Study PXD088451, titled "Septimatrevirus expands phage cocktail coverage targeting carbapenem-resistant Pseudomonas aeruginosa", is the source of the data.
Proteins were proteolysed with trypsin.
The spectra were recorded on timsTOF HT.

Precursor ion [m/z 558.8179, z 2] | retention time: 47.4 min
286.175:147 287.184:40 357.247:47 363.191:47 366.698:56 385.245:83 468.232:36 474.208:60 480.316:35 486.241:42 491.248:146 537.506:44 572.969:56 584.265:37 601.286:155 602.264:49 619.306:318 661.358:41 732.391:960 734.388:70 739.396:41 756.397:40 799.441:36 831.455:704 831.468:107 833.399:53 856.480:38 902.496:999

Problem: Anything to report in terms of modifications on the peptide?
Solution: No, nothing to report.

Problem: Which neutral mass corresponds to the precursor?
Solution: 1115.621 Da, i.e. (m/z − 1.00728) × 2.

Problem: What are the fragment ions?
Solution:
363.191 → y3
491.248 → y4
619.306 → y5
732.391 → y6
366.698 → y6++
831.455 → y7
902.496 → y8
286.175 → b3
385.245 → b4
480.316 → b5-H2O

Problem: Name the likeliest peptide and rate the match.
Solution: TLAVLQQDTK (0.99)

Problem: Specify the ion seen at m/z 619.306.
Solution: What appears at m/z 619.306 is y5, namely the last 5 residues (QQDTK), charge 1+.

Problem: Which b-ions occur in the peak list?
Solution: b3 and b4.